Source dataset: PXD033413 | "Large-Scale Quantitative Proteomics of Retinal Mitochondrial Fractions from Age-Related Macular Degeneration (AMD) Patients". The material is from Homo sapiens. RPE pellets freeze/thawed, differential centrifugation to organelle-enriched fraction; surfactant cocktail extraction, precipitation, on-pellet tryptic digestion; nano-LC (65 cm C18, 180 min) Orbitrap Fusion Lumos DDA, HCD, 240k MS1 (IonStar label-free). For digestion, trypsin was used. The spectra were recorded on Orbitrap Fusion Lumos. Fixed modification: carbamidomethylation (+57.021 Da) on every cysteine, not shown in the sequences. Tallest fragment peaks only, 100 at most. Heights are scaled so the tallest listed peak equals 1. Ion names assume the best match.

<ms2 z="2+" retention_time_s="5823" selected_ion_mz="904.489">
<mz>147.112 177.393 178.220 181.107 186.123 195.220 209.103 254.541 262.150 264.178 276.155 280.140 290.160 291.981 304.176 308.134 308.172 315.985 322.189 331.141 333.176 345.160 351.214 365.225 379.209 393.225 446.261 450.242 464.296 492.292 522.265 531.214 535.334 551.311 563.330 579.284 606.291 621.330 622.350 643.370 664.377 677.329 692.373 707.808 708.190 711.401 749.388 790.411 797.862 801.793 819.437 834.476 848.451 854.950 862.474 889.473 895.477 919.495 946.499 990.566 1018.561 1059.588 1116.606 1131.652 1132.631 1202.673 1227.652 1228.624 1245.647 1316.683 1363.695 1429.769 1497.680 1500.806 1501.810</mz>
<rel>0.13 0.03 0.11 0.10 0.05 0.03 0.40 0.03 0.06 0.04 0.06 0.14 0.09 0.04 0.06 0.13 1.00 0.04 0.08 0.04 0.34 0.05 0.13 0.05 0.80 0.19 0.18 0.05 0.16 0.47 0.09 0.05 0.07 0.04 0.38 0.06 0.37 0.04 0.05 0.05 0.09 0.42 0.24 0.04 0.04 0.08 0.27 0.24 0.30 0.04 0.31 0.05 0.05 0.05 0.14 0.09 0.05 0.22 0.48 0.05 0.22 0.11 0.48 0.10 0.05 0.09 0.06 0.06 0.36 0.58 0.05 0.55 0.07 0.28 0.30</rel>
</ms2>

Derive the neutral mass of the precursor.
It comes to 1806.963 Da, via (m/z − 1.00728) × 2.

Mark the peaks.
y1 +K = 147.112 | y2 +E = 276.155 | y3 +G = 333.176 | y4 +I = 446.261 | y5 +C = 606.291 | y6 +A = 677.329 | y7 +I = 790.411 | y8 +V = 889.473 | y9 +G = 946.499 | y10 +L = 1059.588 | y11 +G = 1116.606 | y12 +E = 1245.647 | y13 +A = 1316.683 | y14 +L = 1429.769 | y15 +A = 1500.806 | y16++ +H = 819.437 | y17++ +A = 854.950 | b3 +VAH = 308.172 | b4 +A = 379.209 | b5 +L = 492.292 | b6 +A = 563.330 | b7 +E = 692.373 | b8 +G = 749.388 | b9 +L = 862.474 | b10 +G = 919.495 | b11 +V = 1018.561 | b12 +I = 1131.652 | y12-NH3 = 1228.624 | b3-H2O = 290.160 | a4 = 351.214 | a5 = 464.296 | a6 = 535.334 | a7 = 664.377 | a11 = 990.566 | p-H2O++ = 895.477 | int(AH-CO) = 181.107 | int(AH) = 209.103 | int(AHA) = 280.140 | int(HAL) = 322.189 | int(CIG) = 331.141 | int(IAC) = 345.160 | int(AHAL) = 393.225 | y15 isotope = 1501.810

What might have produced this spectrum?
VAHALAEGLGVIACIGEK
Confidence: secure, 99%

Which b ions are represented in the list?
b3, b4, b5, b6, b7, b8, b9, b10, b11 and b12.

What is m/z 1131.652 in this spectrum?
What appears at m/z 1131.652 is b12, namely the first 12 residues (VAHALAEGLGVI), charge 1+.

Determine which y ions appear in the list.
y1, y2, y3, y4, y5, y6, y7, y8, y9, y10, y11, y12, y13, y14, y15, y16 and y17.

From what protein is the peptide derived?
Triosephosphate isomerase (TPI1, P60174), residues 114 to 131.